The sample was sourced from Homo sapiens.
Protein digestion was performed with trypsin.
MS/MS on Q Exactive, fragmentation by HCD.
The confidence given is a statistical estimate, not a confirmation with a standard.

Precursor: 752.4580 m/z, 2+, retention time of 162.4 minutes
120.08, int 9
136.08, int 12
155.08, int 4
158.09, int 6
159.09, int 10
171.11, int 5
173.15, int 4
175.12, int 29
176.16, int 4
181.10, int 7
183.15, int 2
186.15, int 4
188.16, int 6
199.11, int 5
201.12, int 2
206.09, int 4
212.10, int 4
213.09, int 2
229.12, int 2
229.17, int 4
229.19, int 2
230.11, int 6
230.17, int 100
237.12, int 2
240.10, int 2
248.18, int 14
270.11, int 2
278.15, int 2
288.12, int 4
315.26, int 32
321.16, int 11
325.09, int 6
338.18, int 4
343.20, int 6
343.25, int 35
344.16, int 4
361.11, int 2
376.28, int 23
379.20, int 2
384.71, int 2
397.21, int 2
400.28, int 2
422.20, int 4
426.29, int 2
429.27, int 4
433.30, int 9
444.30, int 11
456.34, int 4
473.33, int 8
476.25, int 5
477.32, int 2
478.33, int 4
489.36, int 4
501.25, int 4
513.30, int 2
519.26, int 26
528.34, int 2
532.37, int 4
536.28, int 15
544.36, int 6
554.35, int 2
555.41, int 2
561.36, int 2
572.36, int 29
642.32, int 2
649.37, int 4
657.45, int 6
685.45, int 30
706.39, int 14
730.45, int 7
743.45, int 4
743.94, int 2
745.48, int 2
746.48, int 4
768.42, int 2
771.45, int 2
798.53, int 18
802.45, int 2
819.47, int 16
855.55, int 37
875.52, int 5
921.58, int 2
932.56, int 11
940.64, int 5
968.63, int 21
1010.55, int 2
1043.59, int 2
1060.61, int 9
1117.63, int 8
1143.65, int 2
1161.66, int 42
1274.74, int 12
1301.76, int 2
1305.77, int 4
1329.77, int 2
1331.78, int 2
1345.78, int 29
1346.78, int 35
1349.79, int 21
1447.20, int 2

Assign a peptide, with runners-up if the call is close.
(tmt)-ITQLLGLPTYR (99%)

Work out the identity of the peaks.
136.08 Imm-Y, 158.09 y1-NH3, 171.11 int. LG, 175.12 y1, 181.10 int. PT-H2O, 199.11 int. PT, 212.10 int. TQ-H2O, 230.11 int. TQ, 230.17 intact tag, 315.26 a1, 321.16 y2-NH3, 338.18 y2, 343.20 int. TQL, 343.25 b1, 422.20 y3-NH3, 426.29 b2-H2O, 444.30 b2, 519.26 y4-NH3, 536.28 y4, 544.36 a3, 554.35 b3-H2O, 572.36 b3, 649.37 y5, 657.45 a4, 685.45 b4, 706.39 y6, 743.45 precursor-H2O++, 743.94 precursor-NH3++, 798.53 b5, 802.45 y7-NH3, 819.47 y7, 855.55 b6, 932.56 y8, 940.64 a7, 968.63 b7, 1043.59 y9-NH3, 1060.61 y9, 1143.65 y10-H2O, 1161.66 y10

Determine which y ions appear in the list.
y1, y2, y4, y5, y6, y7, y8, y9 and y10.